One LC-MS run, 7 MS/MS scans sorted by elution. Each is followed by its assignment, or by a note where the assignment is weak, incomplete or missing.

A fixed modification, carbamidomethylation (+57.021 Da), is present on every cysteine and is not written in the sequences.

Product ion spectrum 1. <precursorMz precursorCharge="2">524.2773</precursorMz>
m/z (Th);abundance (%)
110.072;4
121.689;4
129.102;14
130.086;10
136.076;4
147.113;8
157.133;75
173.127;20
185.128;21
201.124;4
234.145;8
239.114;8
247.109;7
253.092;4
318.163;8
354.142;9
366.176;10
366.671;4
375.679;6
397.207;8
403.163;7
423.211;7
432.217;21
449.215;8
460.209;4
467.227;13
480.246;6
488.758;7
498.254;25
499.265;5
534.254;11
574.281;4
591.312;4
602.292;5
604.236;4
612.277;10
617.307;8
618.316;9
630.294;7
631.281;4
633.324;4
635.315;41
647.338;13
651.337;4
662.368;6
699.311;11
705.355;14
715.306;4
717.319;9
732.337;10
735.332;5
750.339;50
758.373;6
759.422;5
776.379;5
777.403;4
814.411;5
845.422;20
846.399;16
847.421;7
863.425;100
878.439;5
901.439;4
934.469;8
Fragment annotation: imm(H) 110.072, y1-H2O+ 129.102, y1-NH3+ 130.086, imm(Y) 136.076, y1+ 147.113, a2+ 157.133, b2+ 185.128, y2+ 234.145, HT internal 239.114, DH internal 253.092, y5++ 318.163, DHT internal 354.142, LDH internal 366.176, y6-H2O++ 366.671, y6++ 375.679, y3+ 397.207, y7-H2O++ 423.211, y7++ 432.217, LDHT internal 467.227, y4-H2O+ 480.246, y8++ 488.758, y4+ 498.254, y5-H2O+ 617.307, y5+ 635.315, b6+ 651.337, y6-H2O+ 732.337, y6+ 750.339, b7+ 814.411, y7-H2O+ 845.422, y7-NH3+ 846.399, y7+ 863.425, b8+ 901.439
Peptide: AILDHTYSK
Est. probability: 99%

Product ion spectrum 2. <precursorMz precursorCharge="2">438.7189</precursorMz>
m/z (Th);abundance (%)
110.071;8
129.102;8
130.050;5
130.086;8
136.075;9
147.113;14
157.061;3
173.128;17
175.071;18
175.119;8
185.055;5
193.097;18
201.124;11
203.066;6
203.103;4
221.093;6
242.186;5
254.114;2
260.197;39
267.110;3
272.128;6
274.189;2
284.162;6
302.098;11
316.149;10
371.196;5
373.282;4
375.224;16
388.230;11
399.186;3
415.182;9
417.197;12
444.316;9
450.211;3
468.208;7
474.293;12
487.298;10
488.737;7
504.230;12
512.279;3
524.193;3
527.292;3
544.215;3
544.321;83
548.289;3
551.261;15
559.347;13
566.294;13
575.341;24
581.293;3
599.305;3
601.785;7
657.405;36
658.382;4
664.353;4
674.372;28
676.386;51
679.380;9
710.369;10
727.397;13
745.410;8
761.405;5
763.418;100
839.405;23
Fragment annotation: y1-H2O+ 129.102, y1-NH3+ 130.086, y1+ 147.113, a2+ 175.071, b2-H2O+ 185.055, b2+ 203.066, y2-H2O+ 242.186, y2+ 260.197, y3+ 373.282, y4+ 444.316, y5+ 559.347, y6+ 674.372, y7+ 761.405
Peptide: DSDDALLK
Est. probability: 99%
Further peaks fit a co-eluting peptide: GYIGVVNR (2+), giving y1+ 175.119, b2+ 221.093, y3+ 388.230, y4+ 487.298, y5+ 544.321, y6+ 657.405

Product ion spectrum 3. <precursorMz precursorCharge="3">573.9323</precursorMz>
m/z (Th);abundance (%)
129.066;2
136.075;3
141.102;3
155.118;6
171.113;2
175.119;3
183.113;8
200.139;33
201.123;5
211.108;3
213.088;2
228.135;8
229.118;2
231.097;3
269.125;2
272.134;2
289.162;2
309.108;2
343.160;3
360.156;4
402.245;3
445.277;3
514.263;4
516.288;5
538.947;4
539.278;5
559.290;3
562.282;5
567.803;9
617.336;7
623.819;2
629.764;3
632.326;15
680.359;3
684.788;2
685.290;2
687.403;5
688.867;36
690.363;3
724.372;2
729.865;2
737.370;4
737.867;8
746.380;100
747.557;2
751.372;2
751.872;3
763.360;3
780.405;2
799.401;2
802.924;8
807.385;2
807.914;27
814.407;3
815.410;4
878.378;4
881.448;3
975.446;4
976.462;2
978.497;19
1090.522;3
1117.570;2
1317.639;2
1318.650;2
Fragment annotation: b5+ 559.290, y7+ 763.360, y8+ 878.378, y9+ 975.446
Peptide: NSLPFDAPDSSQEGQK
Est. probability: 80%
Could also be: NLSPFDAPDSSQEGQK (10%)
The peaks leave doubt about the order of one residue pair.

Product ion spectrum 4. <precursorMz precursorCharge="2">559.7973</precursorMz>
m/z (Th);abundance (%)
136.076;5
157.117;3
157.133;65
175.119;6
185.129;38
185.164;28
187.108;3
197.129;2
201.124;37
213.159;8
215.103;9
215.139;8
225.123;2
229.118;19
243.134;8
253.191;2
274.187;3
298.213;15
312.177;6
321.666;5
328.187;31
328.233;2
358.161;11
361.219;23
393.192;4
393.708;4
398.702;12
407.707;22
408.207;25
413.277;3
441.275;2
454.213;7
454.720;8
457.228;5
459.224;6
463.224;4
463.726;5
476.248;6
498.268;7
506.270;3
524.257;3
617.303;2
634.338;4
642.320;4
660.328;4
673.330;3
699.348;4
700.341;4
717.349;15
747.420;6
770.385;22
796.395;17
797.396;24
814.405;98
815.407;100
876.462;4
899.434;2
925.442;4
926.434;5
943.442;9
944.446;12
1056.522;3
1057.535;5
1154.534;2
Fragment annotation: y1+ 175.119, a2+ 215.139, b2-H2O+ 225.123, b2+ 243.134, y3+ 393.192, y5-NH3+ 617.303, y5+ 634.338, y6+ 747.420, y7+ 876.462
Peptide: ELELQISMR
Est. probability: 90%

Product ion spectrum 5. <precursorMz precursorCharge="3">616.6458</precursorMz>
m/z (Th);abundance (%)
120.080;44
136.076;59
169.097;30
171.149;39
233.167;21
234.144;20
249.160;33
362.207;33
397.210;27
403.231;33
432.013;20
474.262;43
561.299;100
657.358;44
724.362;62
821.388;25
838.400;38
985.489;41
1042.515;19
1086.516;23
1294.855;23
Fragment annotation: imm(F) 120.080, imm(Y) 136.076, a2+ 171.149, b3+ 362.207, y3+ 403.231, y4+ 474.262, y5+ 561.299, y6+ 724.362, y7-NH3+ 821.388, y7+ 838.400, y8+ 985.489, y9+ 1086.516
Peptide: VVYLASETFNYSAIDR
Est. probability: 99%

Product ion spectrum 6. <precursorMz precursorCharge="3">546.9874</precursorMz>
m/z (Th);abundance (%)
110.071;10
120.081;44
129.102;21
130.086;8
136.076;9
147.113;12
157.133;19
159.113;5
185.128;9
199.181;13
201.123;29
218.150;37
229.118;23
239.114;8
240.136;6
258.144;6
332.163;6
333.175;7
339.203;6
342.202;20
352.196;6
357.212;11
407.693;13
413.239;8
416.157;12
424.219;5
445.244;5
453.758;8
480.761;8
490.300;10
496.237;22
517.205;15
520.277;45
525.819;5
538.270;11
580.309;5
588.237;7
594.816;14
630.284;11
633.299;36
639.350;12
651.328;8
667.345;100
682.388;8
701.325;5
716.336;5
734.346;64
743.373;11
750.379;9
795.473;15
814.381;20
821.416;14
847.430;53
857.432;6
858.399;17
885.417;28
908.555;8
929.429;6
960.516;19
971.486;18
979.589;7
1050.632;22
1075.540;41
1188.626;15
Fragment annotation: a2+ 159.113, y2-H2O+ 201.123, b9++ 490.300, b10++ 525.819, b6+ 682.388, b7+ 795.473, b8+ 908.555, b9+ 979.589, b10+ 1050.632
Peptide: SVLRPELLAAIEQLS
Est. probability: 90%

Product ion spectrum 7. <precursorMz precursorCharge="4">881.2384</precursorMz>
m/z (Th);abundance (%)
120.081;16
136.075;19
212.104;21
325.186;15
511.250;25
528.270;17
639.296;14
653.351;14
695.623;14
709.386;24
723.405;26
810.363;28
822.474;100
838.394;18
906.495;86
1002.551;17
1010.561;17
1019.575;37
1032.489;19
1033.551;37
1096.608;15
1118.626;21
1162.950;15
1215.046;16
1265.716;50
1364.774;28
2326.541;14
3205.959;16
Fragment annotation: imm(F) 120.081, PN internal 212.104, PNL internal 325.186, PNLGE internal 511.250, b7+ 723.405, b8+ 822.474, y7+ 906.495, y8-NH3+ 1002.551, y17++ 1010.561, y8+ 1019.575, b10+ 1033.551, y9+ 1118.626, y10+ 1265.716, y11+ 1364.774
Peptide: LPENVVAVPNLGEAVQDADLLVFVIPHQFIHK
Est. probability: 90%

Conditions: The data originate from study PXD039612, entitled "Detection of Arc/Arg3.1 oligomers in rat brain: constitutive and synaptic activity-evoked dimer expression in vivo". Sample species: Rattus norvegicus. enzyme=trypsin. Instrument: Orbitrap Exploris 480 (fragmentation by HCD).